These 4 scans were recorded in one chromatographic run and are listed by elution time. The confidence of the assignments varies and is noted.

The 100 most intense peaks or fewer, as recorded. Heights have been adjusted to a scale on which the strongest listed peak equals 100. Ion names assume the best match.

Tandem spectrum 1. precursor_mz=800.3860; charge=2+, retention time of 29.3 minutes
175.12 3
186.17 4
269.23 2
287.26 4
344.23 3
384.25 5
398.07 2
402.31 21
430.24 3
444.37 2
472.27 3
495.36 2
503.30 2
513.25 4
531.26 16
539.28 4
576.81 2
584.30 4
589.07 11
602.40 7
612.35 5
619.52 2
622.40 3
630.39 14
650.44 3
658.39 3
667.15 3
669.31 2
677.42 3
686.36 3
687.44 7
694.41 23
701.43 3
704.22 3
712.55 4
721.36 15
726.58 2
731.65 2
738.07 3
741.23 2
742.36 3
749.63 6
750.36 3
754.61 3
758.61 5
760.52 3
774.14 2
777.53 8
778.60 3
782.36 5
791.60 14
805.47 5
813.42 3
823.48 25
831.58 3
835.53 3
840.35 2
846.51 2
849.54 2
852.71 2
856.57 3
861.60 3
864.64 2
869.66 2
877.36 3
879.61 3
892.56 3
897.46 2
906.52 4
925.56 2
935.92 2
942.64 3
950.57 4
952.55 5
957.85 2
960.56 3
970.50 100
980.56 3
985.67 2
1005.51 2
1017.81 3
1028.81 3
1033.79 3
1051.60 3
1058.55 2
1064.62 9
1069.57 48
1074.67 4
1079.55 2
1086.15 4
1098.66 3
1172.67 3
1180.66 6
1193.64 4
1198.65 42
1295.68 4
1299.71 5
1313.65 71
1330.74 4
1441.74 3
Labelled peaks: no assignments
Top candidate: none found

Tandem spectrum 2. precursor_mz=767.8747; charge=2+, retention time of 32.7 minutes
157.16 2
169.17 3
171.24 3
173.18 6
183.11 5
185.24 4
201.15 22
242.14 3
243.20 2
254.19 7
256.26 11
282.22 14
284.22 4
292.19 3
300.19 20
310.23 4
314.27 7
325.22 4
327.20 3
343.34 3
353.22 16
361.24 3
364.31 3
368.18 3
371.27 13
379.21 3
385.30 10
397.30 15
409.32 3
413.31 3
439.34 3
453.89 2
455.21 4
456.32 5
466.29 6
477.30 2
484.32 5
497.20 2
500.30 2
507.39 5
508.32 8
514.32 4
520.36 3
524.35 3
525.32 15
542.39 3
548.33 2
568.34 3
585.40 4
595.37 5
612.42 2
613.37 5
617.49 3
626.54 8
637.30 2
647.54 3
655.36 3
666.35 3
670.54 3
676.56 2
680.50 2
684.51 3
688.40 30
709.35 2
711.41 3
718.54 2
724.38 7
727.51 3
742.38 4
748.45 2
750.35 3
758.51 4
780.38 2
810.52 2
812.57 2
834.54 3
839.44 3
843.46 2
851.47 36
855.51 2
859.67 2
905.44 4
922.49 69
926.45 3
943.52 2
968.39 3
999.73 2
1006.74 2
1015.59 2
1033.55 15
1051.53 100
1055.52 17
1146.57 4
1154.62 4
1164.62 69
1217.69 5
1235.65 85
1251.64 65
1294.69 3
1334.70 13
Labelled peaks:
ion	m/z
a2	173.18
b2-H2O	183.11
b2	201.15
b3-H2O	282.22
y2-H2O	292.19
b3	300.19
y2	310.23
a4	343.34
b4-H2O	353.22
b4	371.27
y3-H2O	379.21
y3	397.30
a5	456.32
b5-H2O	466.29
b5	484.32
y4-H2O	507.39
y4-NH3	508.32
y4	525.32
a6	585.40
b6-H2O	595.37
b6	613.37
b7-H2O	666.35
b7	684.51
y5	688.40
y6	851.47
y7-NH3	905.44
y7	922.49
y8-H2O	1033.55
y8	1051.53
y9-H2O	1146.57
y9	1164.62
y10-H2O	1217.69
y10	1235.65
y11	1334.70
Top candidate: EAVALQ[Deamidated]AYYQSYK
Chance of being right: 99%

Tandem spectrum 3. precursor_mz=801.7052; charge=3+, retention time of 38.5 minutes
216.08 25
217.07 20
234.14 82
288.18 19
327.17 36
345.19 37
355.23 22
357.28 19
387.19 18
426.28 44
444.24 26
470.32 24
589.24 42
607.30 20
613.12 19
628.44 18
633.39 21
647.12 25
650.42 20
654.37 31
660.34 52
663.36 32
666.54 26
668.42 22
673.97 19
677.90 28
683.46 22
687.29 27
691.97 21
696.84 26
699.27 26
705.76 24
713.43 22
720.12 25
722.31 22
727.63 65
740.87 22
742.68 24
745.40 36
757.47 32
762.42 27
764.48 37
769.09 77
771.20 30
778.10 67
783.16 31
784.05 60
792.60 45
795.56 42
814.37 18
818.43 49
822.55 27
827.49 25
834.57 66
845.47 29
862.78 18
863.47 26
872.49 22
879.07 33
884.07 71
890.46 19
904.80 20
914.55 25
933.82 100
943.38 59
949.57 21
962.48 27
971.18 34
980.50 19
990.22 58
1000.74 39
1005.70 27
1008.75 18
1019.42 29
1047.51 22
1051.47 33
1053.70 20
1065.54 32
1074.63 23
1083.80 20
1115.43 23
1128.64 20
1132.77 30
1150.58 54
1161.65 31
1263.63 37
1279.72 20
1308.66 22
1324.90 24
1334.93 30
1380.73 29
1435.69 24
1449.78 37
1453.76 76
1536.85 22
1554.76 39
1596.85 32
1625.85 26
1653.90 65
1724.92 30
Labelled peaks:
ion	m/z
b3	216.08
y2	234.14
b4-H2O	327.17
b4	345.19
y4-H2O	444.24
b6-H2O	589.24
b6	607.30
b7-H2O or y6-H2O	660.34
y12++	699.27
b13++	727.63
b14-H2O++	769.09
b14++	778.10
precursor-H2O+++	795.56
b15-H2O++	818.43
b15++	827.49
y15++ or b16++	862.78
b9-H2O	872.49
b9	890.46
y9	949.57
b18++	971.18
b11	1161.65
b13-H2O	1435.69
b13	1453.76
b14	1554.76
b15	1653.90
y15	1724.92
Top candidate: TGGEFDALVDRYETVATDVETN selected as M+1
Chance of being right: 99%

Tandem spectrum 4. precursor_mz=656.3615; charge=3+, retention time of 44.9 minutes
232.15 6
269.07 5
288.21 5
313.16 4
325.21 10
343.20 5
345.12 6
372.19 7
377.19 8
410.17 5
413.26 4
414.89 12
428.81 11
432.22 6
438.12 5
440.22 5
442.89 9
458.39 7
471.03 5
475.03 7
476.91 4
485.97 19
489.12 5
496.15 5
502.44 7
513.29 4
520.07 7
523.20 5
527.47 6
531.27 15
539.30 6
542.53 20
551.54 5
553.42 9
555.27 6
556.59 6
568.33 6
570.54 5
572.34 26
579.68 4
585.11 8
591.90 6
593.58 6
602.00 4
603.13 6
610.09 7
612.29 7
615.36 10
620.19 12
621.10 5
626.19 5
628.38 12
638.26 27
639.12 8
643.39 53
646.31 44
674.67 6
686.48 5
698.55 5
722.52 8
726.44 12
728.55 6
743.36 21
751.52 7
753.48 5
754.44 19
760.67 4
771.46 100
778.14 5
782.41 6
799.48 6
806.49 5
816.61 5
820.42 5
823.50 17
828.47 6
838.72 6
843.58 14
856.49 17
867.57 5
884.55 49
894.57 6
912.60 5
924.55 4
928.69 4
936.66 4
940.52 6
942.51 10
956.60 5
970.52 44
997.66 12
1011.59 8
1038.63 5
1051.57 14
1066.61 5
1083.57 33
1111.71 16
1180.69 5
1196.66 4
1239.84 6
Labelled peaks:
ion	m/z
y2	232.15
b2	269.07
b7++	428.81
b3	432.22
y8++	442.89
y4	458.39
b8++	485.97
b4-H2O	513.29
b4	531.27
b9++	542.53
y5	572.34
b5-H2O	628.38
y6	643.39
b5	646.31
b6	743.36
y7-H2O	753.48
y7-NH3	754.44
y7	771.46
b7	856.49
y8	884.55
a8	942.51
b8	970.52
y9	997.66
b9	1083.57
y10	1111.71
b10	1196.66
Top candidate: [Carbamidomethyl]-NPYVDPLNLLQANLLGR
Chance of being right: 70%

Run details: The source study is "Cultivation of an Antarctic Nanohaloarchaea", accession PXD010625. Sample conditions: run type: fraction series; organism: Candidatus Nanohaloarchaeum antarcticus with Halorubrum lacusprofundi (enrichment co-culture); material: cells (whole cell protein extract); extract: SDS-PAGE gel slice, in-gel trypsin digest; fraction: gel slice 95-175 kDa. Proteolysis: trypsin. Recorded on Orbitrap Fusion Lumos. MS2 resolution: low (0.5 m/z tolerance).